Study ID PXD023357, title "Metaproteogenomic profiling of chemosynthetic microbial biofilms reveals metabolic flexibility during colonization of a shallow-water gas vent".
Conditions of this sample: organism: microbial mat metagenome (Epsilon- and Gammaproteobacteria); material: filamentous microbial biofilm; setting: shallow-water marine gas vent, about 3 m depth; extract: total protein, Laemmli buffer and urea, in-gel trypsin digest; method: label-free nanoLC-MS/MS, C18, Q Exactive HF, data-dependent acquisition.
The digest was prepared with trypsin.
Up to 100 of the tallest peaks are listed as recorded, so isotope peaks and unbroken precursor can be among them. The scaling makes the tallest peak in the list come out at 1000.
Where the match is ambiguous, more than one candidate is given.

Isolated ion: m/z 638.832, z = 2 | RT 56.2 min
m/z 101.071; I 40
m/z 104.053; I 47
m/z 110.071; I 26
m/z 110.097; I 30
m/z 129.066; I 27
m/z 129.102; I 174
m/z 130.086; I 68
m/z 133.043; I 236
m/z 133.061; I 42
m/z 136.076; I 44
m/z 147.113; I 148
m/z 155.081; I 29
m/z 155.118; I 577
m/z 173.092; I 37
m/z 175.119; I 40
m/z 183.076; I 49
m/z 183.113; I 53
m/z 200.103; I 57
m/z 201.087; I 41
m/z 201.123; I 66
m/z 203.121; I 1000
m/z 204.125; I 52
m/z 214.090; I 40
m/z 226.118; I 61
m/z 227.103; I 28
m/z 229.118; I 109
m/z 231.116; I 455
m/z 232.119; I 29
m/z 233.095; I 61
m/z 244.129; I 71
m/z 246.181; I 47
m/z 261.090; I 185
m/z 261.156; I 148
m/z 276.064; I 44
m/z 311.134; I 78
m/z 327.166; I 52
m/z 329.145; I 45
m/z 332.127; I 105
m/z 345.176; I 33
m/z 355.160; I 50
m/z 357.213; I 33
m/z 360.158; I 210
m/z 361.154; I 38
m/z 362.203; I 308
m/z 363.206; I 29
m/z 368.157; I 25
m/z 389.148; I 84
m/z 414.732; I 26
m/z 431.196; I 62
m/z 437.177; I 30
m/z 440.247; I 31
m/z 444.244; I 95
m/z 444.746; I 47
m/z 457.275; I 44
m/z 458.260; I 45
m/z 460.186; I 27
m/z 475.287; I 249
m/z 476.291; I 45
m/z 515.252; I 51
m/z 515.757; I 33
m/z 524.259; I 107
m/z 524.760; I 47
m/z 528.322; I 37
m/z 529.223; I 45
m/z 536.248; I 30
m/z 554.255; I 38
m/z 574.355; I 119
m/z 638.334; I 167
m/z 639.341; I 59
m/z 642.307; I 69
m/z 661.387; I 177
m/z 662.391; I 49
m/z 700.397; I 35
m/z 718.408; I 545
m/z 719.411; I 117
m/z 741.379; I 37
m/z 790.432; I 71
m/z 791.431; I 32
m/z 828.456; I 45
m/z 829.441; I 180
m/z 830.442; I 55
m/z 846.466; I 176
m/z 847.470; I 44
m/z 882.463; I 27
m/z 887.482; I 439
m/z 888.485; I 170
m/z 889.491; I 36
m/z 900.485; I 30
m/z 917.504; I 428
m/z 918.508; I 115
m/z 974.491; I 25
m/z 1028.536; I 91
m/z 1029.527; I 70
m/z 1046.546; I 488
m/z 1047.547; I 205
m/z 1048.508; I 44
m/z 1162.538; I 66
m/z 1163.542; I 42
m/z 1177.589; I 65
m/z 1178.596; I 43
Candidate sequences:
  VMEAQGSVLTNK (firm)
Mods: none; Molecular formula: C53H93N15O19S; Calculated mass: 1275.6493 Da; Share of listed intensity explained: 65%; Bond coverage: 11 of 11; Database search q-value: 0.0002; Observed mass: 1275.649 Da
Fragment assignments: a2 (203.121) | y7 (718.408) | y10 (1046.546) | b2 (231.116) | y9 (917.504) | y3 (362.203) | y4 (475.287) | b3 (360.158) | y10 isotope (1047.547) | internal-ME (261.090) | y8-NH3 (829.441) | y6 (661.387) | y8 (846.466) | y1-H2O (129.102) | y1 (147.113) | y2 (261.156) | y5 (574.355) | y7 isotope (719.411) | y9 isotope (918.508) | internal-MEA (332.127) | y10-H2O (1028.536) | internal-EAQ-H2O (311.134) | y2-NH3 (244.129) | y1-NH3 (130.086) | y11 (1177.589) | b4 (431.196) | internal-ME-CO (233.095) | internal-AQ (200.103) | y8-NH3 isotope (830.442) | a2 isotope (204.125) | y6 isotope (662.391) | internal-EA-H2O (183.076) | immonium M (104.053) | internal-EAQ (329.145) | y4-NH3 (458.260) | y4 isotope (476.291) | y8-H2O (828.456) | y4-H2O (457.275) | y8 isotope (847.470) | y11 isotope (1178.596) | internal-EA (201.087) | immonium Q (101.071) | internal-EA-CO (173.092) | y7-H2O (700.397) | internal-GSVL (357.213) | y3-NH3 (345.176) | y9-NH3 (900.485) | b2 isotope (232.119) | y3 isotope (363.206) | internal-MEAQ (460.186) | y8-H2O++ (414.732)